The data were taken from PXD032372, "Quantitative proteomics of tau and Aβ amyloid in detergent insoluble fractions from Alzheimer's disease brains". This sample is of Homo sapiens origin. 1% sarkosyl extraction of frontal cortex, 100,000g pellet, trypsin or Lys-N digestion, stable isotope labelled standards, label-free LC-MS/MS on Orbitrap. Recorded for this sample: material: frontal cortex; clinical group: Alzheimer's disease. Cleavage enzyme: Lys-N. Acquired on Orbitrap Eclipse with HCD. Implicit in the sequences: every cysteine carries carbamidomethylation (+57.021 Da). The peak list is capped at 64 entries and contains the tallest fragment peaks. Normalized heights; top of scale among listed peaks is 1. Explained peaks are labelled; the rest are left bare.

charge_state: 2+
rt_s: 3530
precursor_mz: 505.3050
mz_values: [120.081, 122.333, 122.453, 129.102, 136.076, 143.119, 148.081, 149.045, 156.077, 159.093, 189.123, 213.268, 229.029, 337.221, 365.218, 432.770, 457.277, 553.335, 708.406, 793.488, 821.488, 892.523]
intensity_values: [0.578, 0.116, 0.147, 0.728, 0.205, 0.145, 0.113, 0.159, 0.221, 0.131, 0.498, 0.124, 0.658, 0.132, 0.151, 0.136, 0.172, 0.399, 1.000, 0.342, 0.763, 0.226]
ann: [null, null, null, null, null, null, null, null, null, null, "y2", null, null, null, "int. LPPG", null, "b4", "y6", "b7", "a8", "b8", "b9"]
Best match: KQSLPPGLAV
Posterior probability: 90%
Modified residues: none | Chemical formula: C46H80N12O13 | Calculated mass: 1008.5968 Da | Precursor error: -1.3 ppm | Matched intensity: 50% | Bonds covered: 4 of 9 | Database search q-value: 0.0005 | Source protein: Large ribosomal subunit protein eL38 (RPL38, P63173) | Protein positions: 57-66 | Taxon: Homo sapiens | Precursor neutral mass: 1008.595 Da | Residues the ladder does not order: K1-L4, P5-G7